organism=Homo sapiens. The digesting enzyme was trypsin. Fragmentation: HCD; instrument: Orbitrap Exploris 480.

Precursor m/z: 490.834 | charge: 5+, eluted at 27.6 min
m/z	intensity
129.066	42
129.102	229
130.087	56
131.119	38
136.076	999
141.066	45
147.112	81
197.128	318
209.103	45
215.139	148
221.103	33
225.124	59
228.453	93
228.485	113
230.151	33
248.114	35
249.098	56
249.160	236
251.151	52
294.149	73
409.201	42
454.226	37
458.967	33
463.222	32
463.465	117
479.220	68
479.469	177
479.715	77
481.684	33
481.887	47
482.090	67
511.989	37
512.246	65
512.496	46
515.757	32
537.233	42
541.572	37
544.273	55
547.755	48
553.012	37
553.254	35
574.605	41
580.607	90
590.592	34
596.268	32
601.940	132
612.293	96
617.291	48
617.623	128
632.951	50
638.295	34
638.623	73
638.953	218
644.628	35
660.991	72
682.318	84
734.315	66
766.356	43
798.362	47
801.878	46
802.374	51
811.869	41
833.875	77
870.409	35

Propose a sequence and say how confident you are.
ELYIQHAKEDETRYHNEM(+15.99)K, probability 0.99

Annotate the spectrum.
129.10 (y1-H2O) | 130.09 (y1-NH3) | 136.08 (immonium Y) | 147.11 (y1) | 215.14 (a2) | 225.12 (b2-H2O) | 230.15 (y2-CH4SO) | 294.15 (y2) | 515.76 (y8-CH4SO 2+) | 537.23 (y4) | 547.76 (y8 2+) | 601.94 (y14 3+) | 644.63 (y15 3+) | 682.32 (y16 3+) | 734.32 (y11 2+) | 766.36 (y12-CH4SO 2+) | 798.36 (y12 2+) | 801.88 (y13-CH4SO 2+) | 802.37 (y13-CH4SO 2+ 13C) | 833.88 (y13 2+)

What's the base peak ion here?
That peak, m/z 136.076, is immonium Y: the immonium ion of tyrosine.

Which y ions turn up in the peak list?
y1, y2, y4, y8, y11, y12, y13, y14, y15 and y16.

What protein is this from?
Transcription factor A, mitochondrial (TFAM, Q00059), residues 198 to 216.

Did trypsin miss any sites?
Count: 2. Location: after K8 and R13.